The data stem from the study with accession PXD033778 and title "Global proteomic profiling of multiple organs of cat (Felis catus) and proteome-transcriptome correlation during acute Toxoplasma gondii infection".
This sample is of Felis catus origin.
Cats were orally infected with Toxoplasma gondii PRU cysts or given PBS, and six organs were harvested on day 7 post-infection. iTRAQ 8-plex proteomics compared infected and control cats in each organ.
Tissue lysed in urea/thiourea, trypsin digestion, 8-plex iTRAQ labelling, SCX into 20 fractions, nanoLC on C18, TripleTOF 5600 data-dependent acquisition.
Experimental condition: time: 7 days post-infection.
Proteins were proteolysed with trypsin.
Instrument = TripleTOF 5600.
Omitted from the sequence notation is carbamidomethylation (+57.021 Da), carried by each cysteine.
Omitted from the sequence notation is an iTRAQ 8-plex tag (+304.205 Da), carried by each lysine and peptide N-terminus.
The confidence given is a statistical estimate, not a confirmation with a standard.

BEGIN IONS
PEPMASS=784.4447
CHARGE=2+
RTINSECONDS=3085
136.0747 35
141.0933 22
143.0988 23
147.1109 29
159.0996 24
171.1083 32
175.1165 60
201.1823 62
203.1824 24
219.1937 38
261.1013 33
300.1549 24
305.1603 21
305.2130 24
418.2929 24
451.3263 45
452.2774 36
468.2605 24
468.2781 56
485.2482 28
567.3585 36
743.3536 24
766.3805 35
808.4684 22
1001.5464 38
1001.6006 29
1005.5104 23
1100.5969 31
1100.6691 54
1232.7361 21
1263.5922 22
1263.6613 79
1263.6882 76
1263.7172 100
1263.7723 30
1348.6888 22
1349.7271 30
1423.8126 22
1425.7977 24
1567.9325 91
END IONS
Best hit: YVTLLQELER
Confidence in the match: fairly confident
Elemental formula: C64[13C]7H118N17[15N]O21
Calculated monoisotopic mass: 1566.8924 Da
Precursor error: -11.2 ppm
Explained intensity: 14%
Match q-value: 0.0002
Residues whose order the peaks leave open: T3-E9
Ions assigned:
- y(1), 175.1165
- y(8), 1001.5464
- b(1), 468.2781
- immonium Y, 136.0747
- tag ion, 305.2130